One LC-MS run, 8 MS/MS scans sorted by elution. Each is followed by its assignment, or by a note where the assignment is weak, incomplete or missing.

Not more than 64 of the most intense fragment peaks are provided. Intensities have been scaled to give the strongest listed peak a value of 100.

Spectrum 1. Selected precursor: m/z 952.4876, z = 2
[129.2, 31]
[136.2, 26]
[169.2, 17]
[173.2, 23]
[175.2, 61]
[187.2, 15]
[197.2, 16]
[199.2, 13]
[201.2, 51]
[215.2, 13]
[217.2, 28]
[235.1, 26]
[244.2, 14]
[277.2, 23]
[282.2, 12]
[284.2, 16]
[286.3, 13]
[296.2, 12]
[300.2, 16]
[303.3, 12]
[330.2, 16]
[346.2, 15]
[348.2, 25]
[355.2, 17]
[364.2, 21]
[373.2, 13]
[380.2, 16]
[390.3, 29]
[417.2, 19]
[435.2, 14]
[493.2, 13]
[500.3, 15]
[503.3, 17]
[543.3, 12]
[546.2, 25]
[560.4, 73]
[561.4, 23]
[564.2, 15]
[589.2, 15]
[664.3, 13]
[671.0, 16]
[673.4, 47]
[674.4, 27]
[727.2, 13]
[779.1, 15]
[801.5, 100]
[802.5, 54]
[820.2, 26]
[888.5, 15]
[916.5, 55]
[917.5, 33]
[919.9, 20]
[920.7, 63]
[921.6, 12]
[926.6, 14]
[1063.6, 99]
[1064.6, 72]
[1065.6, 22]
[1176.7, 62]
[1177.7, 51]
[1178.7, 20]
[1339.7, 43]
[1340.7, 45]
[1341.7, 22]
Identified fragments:
175.2,y(1)
303.3,y(2)
390.3,y(3)
503.3,y(4)
560.4,y(5)
673.4,y(6)
801.5,y(7)
916.5,y(8)
1063.6,y(9)
1176.7,y(10)
1339.7,y(11)
201.2,b(2)
348.2,b(3)
435.2,b(4)
564.2,b(5)
727.2,b(6)
373.2,y(3)-NH3
543.3,y(5)-NH3
330.2,b(3)-H2O
417.2,b(4)-H2O
546.2,b(5)-H2O
173.2,a(2)
136.2,imm Y
561.4,y(5) isotope
674.4,y(6) isotope
802.5,y(7) isotope
917.5,y(8) isotope
1064.6,y(9) isotope
1177.7,y(10) isotope
1340.7,y(11) isotope
Suggested sequence: AEM(ox)SEYLFDKLGLSKR as its M+1 isotope
Match confidence: near certain, 99%
Runners-up: none
Modifications: oxidation on M3
Formula: C84H135N21O27S
Backbone bonds with an ion: 14 of 15

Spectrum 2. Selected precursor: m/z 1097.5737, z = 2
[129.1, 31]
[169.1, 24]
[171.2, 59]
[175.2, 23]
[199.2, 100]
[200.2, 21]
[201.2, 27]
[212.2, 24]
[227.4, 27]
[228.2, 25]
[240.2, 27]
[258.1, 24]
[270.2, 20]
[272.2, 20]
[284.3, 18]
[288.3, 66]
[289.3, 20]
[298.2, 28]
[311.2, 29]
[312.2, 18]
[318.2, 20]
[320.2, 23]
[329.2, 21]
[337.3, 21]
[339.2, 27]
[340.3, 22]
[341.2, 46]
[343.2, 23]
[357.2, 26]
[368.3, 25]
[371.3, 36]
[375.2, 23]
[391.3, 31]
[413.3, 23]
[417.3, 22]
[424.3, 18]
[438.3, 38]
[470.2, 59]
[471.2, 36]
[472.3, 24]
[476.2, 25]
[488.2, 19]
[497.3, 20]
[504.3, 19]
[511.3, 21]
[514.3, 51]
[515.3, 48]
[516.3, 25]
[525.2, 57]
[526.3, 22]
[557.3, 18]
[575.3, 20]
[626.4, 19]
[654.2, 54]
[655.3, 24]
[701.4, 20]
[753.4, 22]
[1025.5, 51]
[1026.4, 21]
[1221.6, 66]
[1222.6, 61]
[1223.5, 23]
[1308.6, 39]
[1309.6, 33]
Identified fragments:
337.3,y(2)
438.3,y(3)
525.2,y(4)
654.2,y(5)
753.4,y(6)
1025.5,y(9)
1221.6,y(11)
1308.6,y(12)
199.2,b(2)
298.2,b(3)
626.4,b(7)
129.1,y(1)-H2O
320.2,y(2)-NH3
171.2,a(2)
270.2,a(3)
371.3,a(4)
526.3,y(4) isotope
655.3,y(5) isotope
1026.4,y(9) isotope
1222.6,y(11) isotope
1309.6,y(12) isotope
Suggested sequence: VVVTGLGM(ox)LSPVGNTVESTW(kyn)K
Match confidence: very likely, 90%
Runners-up: none
Modifications: oxidation on M8 and oxidation to kynurenine on W20
Formula: C96H160N24O32S
Precursor error: -1.0 ppm
Backbone bonds with an ion: 11 of 20

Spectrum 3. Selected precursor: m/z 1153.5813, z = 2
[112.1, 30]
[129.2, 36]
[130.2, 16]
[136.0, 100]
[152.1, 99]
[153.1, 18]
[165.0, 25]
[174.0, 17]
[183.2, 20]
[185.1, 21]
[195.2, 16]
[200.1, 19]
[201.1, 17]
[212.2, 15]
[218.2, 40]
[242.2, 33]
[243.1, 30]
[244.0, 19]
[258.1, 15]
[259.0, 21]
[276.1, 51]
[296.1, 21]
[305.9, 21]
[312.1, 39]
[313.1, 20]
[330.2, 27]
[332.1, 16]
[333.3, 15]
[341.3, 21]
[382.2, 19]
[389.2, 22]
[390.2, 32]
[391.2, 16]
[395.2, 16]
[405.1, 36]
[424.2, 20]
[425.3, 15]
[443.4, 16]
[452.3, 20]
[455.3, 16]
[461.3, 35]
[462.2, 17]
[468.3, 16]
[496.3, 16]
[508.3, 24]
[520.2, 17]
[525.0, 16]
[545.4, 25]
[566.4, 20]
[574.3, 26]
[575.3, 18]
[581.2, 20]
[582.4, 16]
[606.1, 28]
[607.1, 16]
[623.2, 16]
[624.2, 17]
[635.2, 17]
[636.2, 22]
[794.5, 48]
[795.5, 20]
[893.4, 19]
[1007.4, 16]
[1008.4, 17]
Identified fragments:
218.2,y(2)
390.2,y(4)
461.3,y(5)
574.3,y(6)
794.5,y(8)
893.4,y(9)
1007.4,y(10)
276.1,b(2)
405.1,b(3)
606.1,b(5)
129.2,y(1)-H2O
200.1,y(2)-H2O
258.1,b(2)-H2O
259.0,b(2)-NH3
136.0,imm Y
795.5,y(8) isotope
Suggested sequence: M(ox)QENSPLLQLQNVGYLAGDAK as its M+1 isotope
Match confidence: likely, 80%
Runners-up: M(ox)QEN(deam)SPLLQLQNVGYLAGDAK (long shot, 15%)

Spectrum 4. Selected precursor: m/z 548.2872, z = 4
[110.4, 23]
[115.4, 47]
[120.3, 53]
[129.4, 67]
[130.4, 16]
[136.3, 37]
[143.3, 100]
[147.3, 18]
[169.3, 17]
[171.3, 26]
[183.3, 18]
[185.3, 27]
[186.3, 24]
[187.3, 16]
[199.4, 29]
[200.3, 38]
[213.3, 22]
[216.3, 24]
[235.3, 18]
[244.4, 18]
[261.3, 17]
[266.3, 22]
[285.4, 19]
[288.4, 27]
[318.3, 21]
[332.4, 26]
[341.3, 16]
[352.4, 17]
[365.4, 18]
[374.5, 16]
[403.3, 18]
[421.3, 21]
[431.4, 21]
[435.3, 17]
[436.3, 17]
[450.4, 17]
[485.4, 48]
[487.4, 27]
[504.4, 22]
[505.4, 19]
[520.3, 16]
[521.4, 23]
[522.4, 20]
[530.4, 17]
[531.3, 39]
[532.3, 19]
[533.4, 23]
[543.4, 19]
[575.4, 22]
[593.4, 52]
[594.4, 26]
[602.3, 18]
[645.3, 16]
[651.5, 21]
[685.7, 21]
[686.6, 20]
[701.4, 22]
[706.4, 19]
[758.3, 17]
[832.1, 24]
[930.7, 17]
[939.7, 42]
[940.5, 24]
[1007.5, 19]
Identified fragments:
147.3,y(1)
332.4,y(3)
593.4,y(5)
706.4,y(6)
1007.5,y(9)
832.1,y(14)++
939.7,y(16)++
143.3,b(2)
200.3,b(3)
129.4,y(1)-H2O
115.4,a(2)
504.4,y(4)-H2O or y(9)++
110.4,imm H
136.3,imm Y
594.4,y(5) isotope
Suggested sequence: AAGLSQYEHLIDDAIAW(kyn)GKK
Match confidence: very likely, 85%
Runners-up: none
Modifications: oxidation to kynurenine on W17
Formula: C98H152N26O31
Precursor error: +3.7 ppm
Backbone bonds with an ion: 9 of 19

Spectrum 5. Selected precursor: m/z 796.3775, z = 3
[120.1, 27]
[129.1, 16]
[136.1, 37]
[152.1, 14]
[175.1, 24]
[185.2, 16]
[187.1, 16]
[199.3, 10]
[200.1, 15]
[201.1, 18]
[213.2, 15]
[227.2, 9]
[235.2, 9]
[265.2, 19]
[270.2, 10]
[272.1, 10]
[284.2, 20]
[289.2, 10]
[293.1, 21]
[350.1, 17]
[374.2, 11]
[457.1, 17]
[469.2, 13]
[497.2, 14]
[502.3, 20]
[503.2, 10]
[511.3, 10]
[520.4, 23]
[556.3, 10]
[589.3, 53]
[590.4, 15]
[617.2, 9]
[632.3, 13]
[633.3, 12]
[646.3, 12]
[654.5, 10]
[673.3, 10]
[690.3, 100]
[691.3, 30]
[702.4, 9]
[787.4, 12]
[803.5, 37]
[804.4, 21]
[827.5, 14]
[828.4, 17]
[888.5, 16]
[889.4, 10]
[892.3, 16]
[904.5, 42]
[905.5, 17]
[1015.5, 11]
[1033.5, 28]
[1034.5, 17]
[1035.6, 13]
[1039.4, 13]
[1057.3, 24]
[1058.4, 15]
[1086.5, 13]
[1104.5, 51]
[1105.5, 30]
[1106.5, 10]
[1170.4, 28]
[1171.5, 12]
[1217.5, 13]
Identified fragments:
175.1,y(1)
289.2,y(2)
502.3,y(4)
589.3,y(5)
690.3,y(6)
803.5,y(7)
904.5,y(8)
1033.5,y(9)
1104.5,y(10)
1217.5,y(11)
293.1,b(2)
350.1,b(3)
497.2,b(4)
1057.3,b(10)
1170.4,b(11)
272.1,y(2)-NH3
673.3,y(6)-NH3
1015.5,y(9)-H2O
1086.5,y(10)-H2O
892.3,b(9)-H2O
1039.4,b(10)-H2O
265.2,a(2)
469.2,a(4)
120.1,imm F
136.1,imm Y
590.4,y(5) isotope
691.3,y(6) isotope
804.4,y(7) isotope
905.5,y(8) isotope
1034.5,y(9) isotope
1058.4,b(10) isotope
1105.5,y(10) isotope
1171.5,b(11) isotope
Suggested sequence: YEGFGPN(deam)GSM(ox)IIAETLTSNVNR
Match confidence: very likely, 90%
Runners-up: none
Modifications: deamidation on N7 and oxidation on M10
Formula: C102H159N27O37S
Precursor error: -0.2 ppm
Backbone bonds with an ion: 14 of 21

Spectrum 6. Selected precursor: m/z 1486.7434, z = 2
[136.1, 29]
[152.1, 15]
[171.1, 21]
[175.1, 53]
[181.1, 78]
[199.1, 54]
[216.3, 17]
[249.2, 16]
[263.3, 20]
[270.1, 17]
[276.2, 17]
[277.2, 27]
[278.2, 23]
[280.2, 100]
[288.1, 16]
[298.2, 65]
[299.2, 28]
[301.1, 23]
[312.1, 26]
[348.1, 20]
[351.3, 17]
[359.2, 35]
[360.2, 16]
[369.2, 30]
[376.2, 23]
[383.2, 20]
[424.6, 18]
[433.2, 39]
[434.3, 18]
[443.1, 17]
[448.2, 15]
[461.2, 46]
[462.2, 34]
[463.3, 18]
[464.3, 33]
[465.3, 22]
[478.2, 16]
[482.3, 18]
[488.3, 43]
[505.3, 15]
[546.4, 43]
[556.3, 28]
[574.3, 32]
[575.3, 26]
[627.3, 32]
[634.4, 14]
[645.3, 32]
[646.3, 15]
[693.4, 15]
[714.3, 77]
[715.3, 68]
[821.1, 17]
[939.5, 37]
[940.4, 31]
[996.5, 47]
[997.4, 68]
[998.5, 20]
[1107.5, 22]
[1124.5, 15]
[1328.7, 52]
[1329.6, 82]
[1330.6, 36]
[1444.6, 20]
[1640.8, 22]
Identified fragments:
175.1,y(1)
288.1,y(2)
359.2,y(3)
488.3,y(4)
714.3,y(6)
939.5,y(8)
996.5,y(9)
1124.5,y(10)
1328.7,y(12)
383.2,b(4)
482.3,b(5)
645.3,b(6)
1107.5,y(10)-NH3
464.3,b(5)-H2O
627.3,b(6)-H2O
136.1,imm Y
646.3,b(6) isotope
Suggested sequence: AIPTVYLFQN(deam)GQPVDGFQGPQPEEAIR
Match confidence: long shot, 25%
Runners-up: AIPTVYLFQNGQPVDGFQ(deam)GPQPEEAIR (long shot, 20%)

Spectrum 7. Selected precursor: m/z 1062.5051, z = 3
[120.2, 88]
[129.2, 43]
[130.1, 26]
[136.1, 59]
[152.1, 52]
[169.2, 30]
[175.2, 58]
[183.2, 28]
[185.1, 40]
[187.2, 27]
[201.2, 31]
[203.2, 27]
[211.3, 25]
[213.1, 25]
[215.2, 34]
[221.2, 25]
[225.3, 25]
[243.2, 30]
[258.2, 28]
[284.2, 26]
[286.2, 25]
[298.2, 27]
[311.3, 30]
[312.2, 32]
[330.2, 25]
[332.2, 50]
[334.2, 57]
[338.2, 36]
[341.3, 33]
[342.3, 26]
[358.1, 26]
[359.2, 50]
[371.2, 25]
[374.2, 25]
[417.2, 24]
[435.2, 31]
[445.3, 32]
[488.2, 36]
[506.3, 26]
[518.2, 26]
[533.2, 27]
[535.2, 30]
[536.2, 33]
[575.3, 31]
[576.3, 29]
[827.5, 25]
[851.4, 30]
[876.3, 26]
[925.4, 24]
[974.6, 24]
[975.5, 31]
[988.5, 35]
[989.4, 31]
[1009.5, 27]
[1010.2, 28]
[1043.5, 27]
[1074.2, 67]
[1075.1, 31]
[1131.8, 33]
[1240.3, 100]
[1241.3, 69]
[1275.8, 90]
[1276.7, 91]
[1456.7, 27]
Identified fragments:
175.2,y(1)
359.2,y(3)
488.2,y(4)
1009.5,y(17)++
1074.2,y(18)++
1131.8,y(19)++
1240.3,y(21)++
827.5,y(21)+++
1275.8,y(22)++
203.2,b(2)
211.3,b(4)++
536.2,b(5)
975.5,b(26)+++
185.1,b(2)-H2O
332.2,b(3)-H2O
518.2,b(5)-H2O
120.2,imm F
136.1,imm Y
Suggested sequence: TTFADVAGC(cam)DEAKEEVAELVEYLREPSR as its M+1 isotope
Match confidence: long shot, 35%
Runners-up: none

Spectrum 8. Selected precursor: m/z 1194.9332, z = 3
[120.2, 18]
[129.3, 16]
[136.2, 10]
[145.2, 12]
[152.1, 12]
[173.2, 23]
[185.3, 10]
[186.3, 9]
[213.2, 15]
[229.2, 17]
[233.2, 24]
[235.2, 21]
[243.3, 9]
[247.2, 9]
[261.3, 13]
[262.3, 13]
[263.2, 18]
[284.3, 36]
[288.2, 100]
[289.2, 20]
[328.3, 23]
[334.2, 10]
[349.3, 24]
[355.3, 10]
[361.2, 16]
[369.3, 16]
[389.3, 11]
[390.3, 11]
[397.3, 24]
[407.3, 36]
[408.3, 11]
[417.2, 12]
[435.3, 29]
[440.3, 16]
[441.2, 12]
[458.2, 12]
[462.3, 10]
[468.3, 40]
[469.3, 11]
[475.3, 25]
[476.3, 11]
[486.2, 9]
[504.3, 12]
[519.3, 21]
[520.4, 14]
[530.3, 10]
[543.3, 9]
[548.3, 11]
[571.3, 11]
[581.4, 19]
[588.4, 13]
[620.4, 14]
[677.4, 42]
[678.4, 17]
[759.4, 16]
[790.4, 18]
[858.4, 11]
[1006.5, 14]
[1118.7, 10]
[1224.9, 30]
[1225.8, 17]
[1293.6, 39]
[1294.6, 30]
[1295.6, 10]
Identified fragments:
349.3,y(3)
462.3,y(4)
519.3,y(5)
620.4,y(6)
677.4,y(7)
790.4,y(8)
1006.5,y(10)
1293.6,y(12)
1224.9,y(23)++
173.2,b(2)
288.2,b(3)
435.3,b(4)
548.3,b(5)
417.2,b(4)-H2O
530.3,b(5)-H2O
759.4,b(7)-NH3
145.2,a(2)
407.3,a(4)
858.4,b(16)++ or b(8)-NH3
1118.7,y(21)++ or b(10)-NH3
120.2,imm F
678.4,y(7) isotope
1294.6,y(12) isotope
Suggested sequence: TADFINNVM(ox)IPDALAIGQFNKPW(kyn)SEIGTGLSDK
Match confidence: toss-up, 40%
Runners-up: none

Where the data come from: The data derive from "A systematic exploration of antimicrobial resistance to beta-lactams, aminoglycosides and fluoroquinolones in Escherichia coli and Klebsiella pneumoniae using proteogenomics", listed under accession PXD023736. In terms of species, the sample is from Escherichia coli. Overnight Mueller-Hinton II broth cultures pelleted; lysis in deoxycholate buffer with heat and sonication, reduction, alkylation, acetone precipitation, trypsin digestion; nano-LC C18 90-min gradient, Orbitrap Fusion Lumos DDA, HCD with ion trap MS/MS. Conditions of this sample: material: cell pellet; medium: Mueller-Hinton II broth; time: overnight culture. Digestion protease: trypsin. Instrument used: Orbitrap Fusion Lumos. Fragmentation used: HCD. Expect fragment mass errors of up to 0.5 m/z.